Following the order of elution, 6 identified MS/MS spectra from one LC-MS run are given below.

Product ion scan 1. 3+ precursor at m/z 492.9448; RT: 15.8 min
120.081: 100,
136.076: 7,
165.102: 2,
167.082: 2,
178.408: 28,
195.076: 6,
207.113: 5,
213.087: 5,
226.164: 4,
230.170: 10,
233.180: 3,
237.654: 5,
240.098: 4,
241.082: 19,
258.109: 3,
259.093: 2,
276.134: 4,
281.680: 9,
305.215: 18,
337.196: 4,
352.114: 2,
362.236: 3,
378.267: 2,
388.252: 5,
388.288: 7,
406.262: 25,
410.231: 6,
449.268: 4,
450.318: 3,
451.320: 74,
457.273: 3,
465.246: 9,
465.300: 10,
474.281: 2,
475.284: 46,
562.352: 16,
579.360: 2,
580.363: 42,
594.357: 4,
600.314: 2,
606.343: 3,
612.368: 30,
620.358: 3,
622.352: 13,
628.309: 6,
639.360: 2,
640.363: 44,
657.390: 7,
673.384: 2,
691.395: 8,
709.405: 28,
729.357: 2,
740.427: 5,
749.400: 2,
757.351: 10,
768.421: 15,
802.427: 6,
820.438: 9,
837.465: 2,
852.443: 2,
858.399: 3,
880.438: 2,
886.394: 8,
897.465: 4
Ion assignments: y1 +K[TMTpro] = 451.320, y1^2 = 226.164, y2 +E = 580.363, y3 +E = 709.405, y4 +Q = 837.465, b1 +[TMTpro]-T = 406.262, b3 +SF = 640.363, b4 +Q = 768.421, b5 +E = 897.465, y2-H2O = 562.352, y2-H2O^2 = 281.680, y3-H2O = 691.395, y4-NH3 = 820.438, y4-H2O^2 = 410.231, b2-H2O = 475.284, b3-H2O = 622.352, b5-NH3 = 880.438, a1 = 378.267, a2 = 465.300, a3 = 612.368, a4 = 740.427, int(QE-H2O) = 240.098, int(EE-H2O) = 241.082, int(QE) = 258.109, int(EE) = 259.093, int(FQ) = 276.134, imm F = 120.081, intact tag = 305.215
Candidates, best first:
#1 [TMTpro]-TSFQEEK[TMTpro], very high
Calculated mass: 1475.8117 Da | Mass error: +0.6 ppm | Organism: Homo sapiens | Observed mass: 1475.813 Da

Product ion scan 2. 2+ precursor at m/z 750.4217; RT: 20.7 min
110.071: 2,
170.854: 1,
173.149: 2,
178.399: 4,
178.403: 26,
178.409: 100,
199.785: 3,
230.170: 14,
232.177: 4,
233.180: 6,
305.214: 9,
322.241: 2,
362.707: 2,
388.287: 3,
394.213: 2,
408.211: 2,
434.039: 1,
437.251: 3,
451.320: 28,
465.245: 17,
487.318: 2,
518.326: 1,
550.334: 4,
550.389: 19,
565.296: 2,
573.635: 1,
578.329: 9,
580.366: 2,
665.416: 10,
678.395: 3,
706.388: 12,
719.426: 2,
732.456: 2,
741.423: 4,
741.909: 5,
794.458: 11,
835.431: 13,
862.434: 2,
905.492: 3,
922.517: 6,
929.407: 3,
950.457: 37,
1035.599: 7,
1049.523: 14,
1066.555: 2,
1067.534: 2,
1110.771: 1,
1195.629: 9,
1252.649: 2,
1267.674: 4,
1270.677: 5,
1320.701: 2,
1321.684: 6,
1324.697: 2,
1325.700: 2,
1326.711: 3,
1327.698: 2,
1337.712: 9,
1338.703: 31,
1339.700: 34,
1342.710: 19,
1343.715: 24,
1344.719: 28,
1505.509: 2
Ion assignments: y1 +K[TMTpro] = 451.320, y2 +V = 550.389, y3 +D = 665.416, y4 +E = 794.458, y5 +Q = 922.517, y6 +L = 1035.599, b1 +[TMTpro]-C[Carbamidomethyl] = 465.245, b2 +L = 578.329, b3 +Q = 706.388, b4 +E = 835.431, b5 +D = 950.457, b6 +V = 1049.523, y5-NH3 = 905.492, a1 = 437.251, a2 = 550.334, a3 = 678.395, parent-H2O^2 = 741.423, parent-NH3^2 = 741.909, intact tag = 305.214
Candidates, best first:
#1 [TMTpro]-C[Carbamidomethyl]LQEDVK[TMTpro], very high
Calculated mass: 1498.8311 Da | Mass error: -1.5 ppm | Organism: Homo sapiens | Observed mass: 1498.829 Da

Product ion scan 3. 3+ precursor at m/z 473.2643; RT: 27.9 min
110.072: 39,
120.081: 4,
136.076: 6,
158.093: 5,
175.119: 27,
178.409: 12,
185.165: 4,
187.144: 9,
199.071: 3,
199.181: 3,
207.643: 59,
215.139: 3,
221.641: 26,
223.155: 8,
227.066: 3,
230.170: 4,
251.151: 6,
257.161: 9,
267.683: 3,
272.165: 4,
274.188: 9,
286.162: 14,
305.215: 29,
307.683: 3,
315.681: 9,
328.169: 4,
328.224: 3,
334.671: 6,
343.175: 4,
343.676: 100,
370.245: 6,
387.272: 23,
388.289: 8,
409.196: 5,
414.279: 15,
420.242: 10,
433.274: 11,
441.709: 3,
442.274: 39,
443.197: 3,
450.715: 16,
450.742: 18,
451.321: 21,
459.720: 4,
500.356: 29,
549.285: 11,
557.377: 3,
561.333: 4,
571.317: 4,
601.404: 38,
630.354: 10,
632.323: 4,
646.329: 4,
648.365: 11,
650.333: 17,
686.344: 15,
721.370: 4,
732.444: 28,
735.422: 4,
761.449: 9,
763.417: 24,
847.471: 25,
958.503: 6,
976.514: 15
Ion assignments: y1 +R = 175.119, y2 +V = 274.188, y3 +L = 387.272, y4 +L = 500.356, y5 +T = 601.404, y6 +M = 732.444, y7 +D = 847.471, y8 +E = 976.514, b1 +[TMTpro]-H = 442.274, b1^2 = 221.641, b2 +E = 571.317, b2^2 = 286.162, b3 +D = 686.344, b3^2 = 343.676, b4^2 +M = 409.196, b5^2 +T = 459.720, y1-NH3 = 158.093, y2-NH3 = 257.161, y3-NH3 = 370.245, y8-H2O = 958.503, b3-H2O^2 = 334.671, b5-H2O^2 = 450.715, a1 = 414.279, int(TL-CO) = 187.144, int(TL) = 215.139, int(TLL) = 328.224, imm H = 110.072, intact tag = 305.215
Candidates, best first:
#1 [TMTpro]-HEDMTLLVR, very high
Calculated mass: 1416.7720 Da | Mass error: -0.6 ppm | Organism: Homo sapiens | Observed mass: 1416.771 Da

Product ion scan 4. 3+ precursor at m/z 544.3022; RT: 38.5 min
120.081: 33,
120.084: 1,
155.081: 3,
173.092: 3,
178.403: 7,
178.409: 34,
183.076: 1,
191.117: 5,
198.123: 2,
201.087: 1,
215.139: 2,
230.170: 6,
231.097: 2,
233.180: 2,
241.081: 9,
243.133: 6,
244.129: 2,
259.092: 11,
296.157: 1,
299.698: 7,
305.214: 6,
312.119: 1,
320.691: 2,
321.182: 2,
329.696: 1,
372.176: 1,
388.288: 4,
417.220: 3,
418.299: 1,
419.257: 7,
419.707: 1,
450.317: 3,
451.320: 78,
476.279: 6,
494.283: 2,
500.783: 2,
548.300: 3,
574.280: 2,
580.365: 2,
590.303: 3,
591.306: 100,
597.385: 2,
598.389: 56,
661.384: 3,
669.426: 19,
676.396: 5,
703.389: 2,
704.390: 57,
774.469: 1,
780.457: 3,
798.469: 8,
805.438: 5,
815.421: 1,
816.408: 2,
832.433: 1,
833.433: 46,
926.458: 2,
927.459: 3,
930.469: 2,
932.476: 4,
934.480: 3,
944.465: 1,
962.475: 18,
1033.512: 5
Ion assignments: y1 +K[TMTpro] = 451.320, y2 +F = 598.389, y2^2 = 299.698, y3 +A = 669.426, y4 +E = 798.469, b1 +[TMTpro]-N = 419.257, b2 +G = 476.279, b3 +D = 591.306, b4 +L = 704.390, b5 +E = 833.433, b6 +E = 962.475, b7 +A = 1033.512, y4-H2O = 780.457, b3-NH3 = 574.280, b5-H2O = 815.421, b5-NH3 = 816.408, b6-H2O = 944.465, a4 = 676.396, a5 = 805.438, a6 = 934.480, int(EA-CO) = 173.092, int(EA-H2O) = 183.076, int(EA) = 201.087, int(LE-CO) = 215.139, int(EE-CO) = 231.097, int(EE-H2O) = 241.081, int(LE) = 243.133, int(EE) = 259.092, int(LEE) = 372.176, imm F = 120.081, intact tag = 305.214
Candidates, best first:
#1 [TMTpro]-NGDLEEAFK[TMTpro], very high
Calculated mass: 1629.8859 Da | Mass error: -0.7 ppm | Organism: Homo sapiens | Observed mass: 1629.885 Da

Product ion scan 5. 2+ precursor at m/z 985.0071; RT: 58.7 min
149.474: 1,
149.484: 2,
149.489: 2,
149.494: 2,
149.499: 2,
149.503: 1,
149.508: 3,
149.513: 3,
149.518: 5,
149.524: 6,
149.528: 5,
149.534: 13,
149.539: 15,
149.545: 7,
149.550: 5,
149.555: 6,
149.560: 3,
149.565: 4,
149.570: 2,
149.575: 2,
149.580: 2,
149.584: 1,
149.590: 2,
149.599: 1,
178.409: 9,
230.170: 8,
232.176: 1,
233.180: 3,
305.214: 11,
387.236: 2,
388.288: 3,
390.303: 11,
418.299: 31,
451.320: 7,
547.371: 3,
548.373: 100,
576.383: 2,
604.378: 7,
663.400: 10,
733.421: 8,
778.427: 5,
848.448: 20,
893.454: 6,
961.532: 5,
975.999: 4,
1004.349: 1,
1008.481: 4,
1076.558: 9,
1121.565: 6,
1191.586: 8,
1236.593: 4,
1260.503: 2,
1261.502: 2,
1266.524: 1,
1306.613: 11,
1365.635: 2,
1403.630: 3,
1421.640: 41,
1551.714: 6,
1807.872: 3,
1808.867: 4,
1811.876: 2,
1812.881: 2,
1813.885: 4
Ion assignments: y1 +K[TMTpro] = 451.320, y2 +P = 548.373, y3 +D = 663.400, y4 +D = 778.427, y5 +D = 893.454, y6 +D = 1008.481, y7 +L = 1121.565, y8 +D = 1236.593, y9 +E = 1365.635, y10 +W = 1551.714, b1 +[TMTpro]-I = 418.299, b2 +W = 604.378, b3 +E = 733.421, b4 +D = 848.448, b5 +L = 961.532, b6 +D = 1076.558, b7 +D = 1191.586, b8 +D = 1306.613, b9 +D = 1421.640, b9-H2O = 1403.630, a1 = 390.303, a2 = 576.383, parent-H2O^2 = 975.999, intact tag = 305.214
Candidates, best first:
#1 [TMTpro]-IWEDLDDDDPK[TMTpro], very high
Calculated mass: 1967.9973 Da | Mass error: +1.2 ppm | Organism: Homo sapiens | Observed mass: 1968.000 Da

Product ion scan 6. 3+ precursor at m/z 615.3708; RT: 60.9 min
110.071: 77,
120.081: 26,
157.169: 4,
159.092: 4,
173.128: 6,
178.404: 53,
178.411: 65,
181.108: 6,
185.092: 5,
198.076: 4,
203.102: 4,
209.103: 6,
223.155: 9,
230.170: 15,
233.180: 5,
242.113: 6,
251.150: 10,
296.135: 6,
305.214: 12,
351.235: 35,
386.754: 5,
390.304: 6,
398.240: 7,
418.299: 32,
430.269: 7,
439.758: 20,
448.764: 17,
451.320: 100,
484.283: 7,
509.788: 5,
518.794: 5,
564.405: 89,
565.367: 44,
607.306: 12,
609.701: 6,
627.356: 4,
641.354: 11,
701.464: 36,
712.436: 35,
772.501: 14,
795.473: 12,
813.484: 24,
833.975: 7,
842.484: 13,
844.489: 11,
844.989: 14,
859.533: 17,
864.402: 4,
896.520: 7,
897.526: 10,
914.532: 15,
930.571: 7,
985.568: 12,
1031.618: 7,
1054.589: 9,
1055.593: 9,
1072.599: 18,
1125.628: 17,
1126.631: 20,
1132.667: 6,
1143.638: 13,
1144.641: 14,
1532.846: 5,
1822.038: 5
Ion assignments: y1 +K[TMTpro] = 451.320, y2 +L = 564.405, y3 +H = 701.464, y3^2 = 351.235, y4 +A = 772.501, y4^2 = 386.754, y5 +S = 859.533, y5^2 = 430.269, y6 +A = 930.571, y7 +T = 1031.618, y8 +T = 1132.667, b1 +[TMTpro]-L = 418.299, b2 +F = 565.367, b3 +F = 712.436, b4 +T = 813.484, b5 +T = 914.532, b6 +A = 985.568, b7 +S = 1072.599, b8 +A = 1143.638, b4-H2O = 795.473, b5-H2O = 896.520, b7-H2O = 1054.589, b8-H2O = 1125.628, a1 = 390.304, int(AH-CO) = 181.108, int(TT-H2O) = 185.092, int(TT) = 203.102, int(AH) = 209.103, int(HL-CO) = 223.155, int(HL) = 251.150, int(SAH) = 296.135, imm H = 110.071, imm F = 120.081, intact tag = 305.214, b7-H2O+i = 1055.593, b8-H2O+i = 1126.631, b8+i = 1144.641
Candidates, best first:
#1 [TMTpro]-LFFTTASAHLK[TMTpro], very high
Calculated mass: 1843.0853 Da | Mass error: +2.9 ppm | Organism: Homo sapiens | Observed mass: 1843.091 Da

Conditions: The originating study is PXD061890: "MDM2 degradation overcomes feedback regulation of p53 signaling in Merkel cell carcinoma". The sample originates from Homo sapiens. Proteolysis: trypsin. Spectra were recorded on Orbitrap Fusion Lumos using HCD fragmentation.